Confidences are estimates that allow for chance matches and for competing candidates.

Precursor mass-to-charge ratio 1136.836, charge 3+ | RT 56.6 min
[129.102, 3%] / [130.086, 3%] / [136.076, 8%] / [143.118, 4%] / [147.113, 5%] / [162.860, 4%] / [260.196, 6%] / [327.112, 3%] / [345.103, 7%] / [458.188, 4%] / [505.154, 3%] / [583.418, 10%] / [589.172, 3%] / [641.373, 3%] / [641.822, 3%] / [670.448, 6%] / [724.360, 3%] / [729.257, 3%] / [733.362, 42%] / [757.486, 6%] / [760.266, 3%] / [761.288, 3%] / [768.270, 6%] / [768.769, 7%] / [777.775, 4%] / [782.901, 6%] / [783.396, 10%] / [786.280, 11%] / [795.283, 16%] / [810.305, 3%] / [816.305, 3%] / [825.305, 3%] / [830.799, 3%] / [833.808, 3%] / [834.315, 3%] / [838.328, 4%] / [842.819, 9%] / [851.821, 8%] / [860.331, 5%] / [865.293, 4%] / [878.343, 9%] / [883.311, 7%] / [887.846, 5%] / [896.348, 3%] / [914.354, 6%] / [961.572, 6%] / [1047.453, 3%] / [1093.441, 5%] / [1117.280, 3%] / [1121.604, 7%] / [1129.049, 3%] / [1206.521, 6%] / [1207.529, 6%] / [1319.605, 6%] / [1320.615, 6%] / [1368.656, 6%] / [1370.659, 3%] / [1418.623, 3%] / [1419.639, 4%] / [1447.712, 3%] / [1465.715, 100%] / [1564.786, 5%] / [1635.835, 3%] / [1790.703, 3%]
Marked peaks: y1-H2O (129.102), y1-NH3 (130.086), imm Y (136.076), y1 (147.113), y2 (260.196), internal NDD (345.103), internal NDDL (458.188), internal PSC[Carbamidomethyl]C[Carbamidomethyl] (505.154), y5 (583.418), y6 (670.448), y13-H2O 2+ (724.360), b11-NH3 2+ (729.257), y13 2+ (733.362), y7 (757.486), y14 2+ (782.901), y14 2+ isotope (783.396), b12-H2O 2+ (786.280), b12 2+ (795.283), b13-H2O 2+ (842.819), b13 2+ (851.821), b14-H2O 2+ (878.343), b6-H2O (896.348), b6 (914.354), y9 (961.572), y10 (1121.604), y12 (1368.656), y13-H2O (1447.712), y13 (1465.715), y14 (1564.786), y15 (1635.835)
Putative peptide: YDK[Hex]TDESDENDDLAAVPSC[Carbamidomethyl]C[Carbamidomethyl]GFSSPLLIK
Confidence: 85%
Mods: a hexose on K3, carbamidomethylation on C19 and carbamidomethylation on C20 | Calculated monoisotopic mass: 3407.4909 Da | Share of listed intensity explained: 70% | Bonds covered: 14 of 28 | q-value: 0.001 | Neutral mass: 3407.486 Da

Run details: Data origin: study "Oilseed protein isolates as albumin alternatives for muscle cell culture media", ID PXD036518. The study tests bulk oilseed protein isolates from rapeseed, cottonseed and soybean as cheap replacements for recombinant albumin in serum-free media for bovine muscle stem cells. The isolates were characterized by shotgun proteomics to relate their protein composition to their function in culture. The sample: organism: Brassica napus; material: rapeseed protein isolate; extract: alkaline extraction, acid precipitation, soluble at pH 7.2, ultrafiltration 3 kDa. Protease for the digest: trypsin. MS instrument: Orbitrap Exploris 480 | fragmentation: HCD.